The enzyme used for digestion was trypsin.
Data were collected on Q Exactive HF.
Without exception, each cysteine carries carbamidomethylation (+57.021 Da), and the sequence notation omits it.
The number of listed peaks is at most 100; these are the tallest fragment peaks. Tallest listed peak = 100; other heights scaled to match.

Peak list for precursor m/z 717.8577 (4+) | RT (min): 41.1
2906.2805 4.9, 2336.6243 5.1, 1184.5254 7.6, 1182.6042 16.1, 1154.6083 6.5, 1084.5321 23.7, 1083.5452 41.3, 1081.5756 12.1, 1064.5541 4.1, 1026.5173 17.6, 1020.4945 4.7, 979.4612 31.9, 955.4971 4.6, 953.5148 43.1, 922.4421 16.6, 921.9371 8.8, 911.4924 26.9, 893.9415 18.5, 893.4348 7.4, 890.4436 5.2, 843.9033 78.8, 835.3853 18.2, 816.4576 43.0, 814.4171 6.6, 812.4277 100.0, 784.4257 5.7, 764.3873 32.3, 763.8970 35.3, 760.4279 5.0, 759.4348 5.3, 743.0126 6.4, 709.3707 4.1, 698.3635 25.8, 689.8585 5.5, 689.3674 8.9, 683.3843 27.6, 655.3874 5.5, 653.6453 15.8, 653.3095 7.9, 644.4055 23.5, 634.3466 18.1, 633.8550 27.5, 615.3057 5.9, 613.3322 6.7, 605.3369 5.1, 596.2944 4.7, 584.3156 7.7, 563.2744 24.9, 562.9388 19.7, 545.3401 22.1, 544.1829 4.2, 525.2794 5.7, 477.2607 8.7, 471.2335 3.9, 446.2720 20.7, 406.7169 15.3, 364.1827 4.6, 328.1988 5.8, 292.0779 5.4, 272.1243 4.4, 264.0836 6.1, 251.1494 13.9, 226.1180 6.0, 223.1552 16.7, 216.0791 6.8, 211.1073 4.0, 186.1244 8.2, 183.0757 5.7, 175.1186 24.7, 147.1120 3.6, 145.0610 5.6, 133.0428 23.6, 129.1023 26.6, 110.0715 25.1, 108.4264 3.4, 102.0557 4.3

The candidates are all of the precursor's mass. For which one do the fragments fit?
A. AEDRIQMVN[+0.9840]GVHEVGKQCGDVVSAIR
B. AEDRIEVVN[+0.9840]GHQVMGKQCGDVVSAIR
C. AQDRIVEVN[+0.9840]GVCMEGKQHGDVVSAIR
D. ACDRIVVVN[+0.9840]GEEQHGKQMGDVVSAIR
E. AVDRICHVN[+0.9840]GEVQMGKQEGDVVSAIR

The answer is C. Matched b and y ions: 6 for A, 7 for B, 29 for C, 7 for D and 6 for E.

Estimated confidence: high, 98%
Assigned peaks: 102.06: imm E, 110.07: imm H, 133.04: imm C(cam), 175.12: y1, 183.08: b2-NH3, 186.12: internal-GK, 264.08: internal-CM-CO, 272.12: internal-VN[+0.9840]G, 292.08: internal-CM, 406.72: b7++, 446.27: y4, 471.23: b4, 477.26: y9++, 545.34: y5, 562.94: y15+++, 563.27: y15+++ isotope, 584.32: b5, 605.34: y11++, 633.86: y12++, 644.41: y6, 653.31: y18+++, 653.65: y18+++ isotope, 655.39: a6, 683.38: b6, 689.37: y13-H2O++, 689.86: y13-NH3++, 698.36: y13++, 759.43: y7, 763.90: y14++, 784.43: a7, 812.43: b7, 816.46: y8, 835.39: y15-NH3++, 843.90: y15++, 890.44: y24+++, 893.43: y16++, 911.49: b8, 921.94: y17++, 922.44: y17++ isotope, 953.51: y9, 979.46: y18++, 1020.49: y19-NH3++, 1026.52: b9, 1064.55: y10-NH3, 1081.58: y10, 1083.55: b10, 1154.61: a11, 1182.60: b11